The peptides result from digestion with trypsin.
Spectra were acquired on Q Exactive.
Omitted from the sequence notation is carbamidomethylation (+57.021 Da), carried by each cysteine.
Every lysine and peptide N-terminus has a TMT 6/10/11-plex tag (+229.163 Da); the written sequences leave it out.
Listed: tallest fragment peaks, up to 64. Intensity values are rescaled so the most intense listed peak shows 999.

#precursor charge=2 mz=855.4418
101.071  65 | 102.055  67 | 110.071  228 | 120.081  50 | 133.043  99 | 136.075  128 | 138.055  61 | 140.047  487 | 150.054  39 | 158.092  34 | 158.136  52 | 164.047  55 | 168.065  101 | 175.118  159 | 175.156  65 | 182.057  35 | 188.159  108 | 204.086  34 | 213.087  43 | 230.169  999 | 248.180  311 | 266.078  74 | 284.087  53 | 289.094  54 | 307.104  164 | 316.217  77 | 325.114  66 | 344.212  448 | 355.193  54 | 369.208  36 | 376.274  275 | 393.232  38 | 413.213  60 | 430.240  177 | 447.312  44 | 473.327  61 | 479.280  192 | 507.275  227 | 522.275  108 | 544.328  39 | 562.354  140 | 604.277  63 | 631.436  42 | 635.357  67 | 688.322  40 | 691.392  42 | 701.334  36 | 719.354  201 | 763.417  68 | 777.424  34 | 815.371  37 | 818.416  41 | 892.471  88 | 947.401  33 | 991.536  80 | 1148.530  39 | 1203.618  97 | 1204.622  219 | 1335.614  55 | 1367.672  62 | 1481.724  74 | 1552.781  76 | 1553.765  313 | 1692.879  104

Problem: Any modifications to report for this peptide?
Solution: Modifications to report: none.

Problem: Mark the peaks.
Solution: 376.274 y1 +K, 562.354 y2 +W, 691.392 y3 +E, 892.471 y5 +SN, 991.536 y6 +V, 1203.618 y8 +PD, 344.212 b1 +N, 507.275 b2 +Y, 719.354 b4 +PD, 818.416 b5 +V, 1148.530 b8 +SNE, 316.217 a1, 479.280 a2, 102.055 imm(E), 136.075 imm(Y), 230.169 cleaved tag

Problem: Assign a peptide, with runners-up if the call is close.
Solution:
* NYPDVSNEWK, fairly high, 90%

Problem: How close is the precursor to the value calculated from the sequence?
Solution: m/z (calc) = 855.4486; error = -7.9 ppm.

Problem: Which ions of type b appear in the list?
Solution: b1, b2, b4, b5 and b8.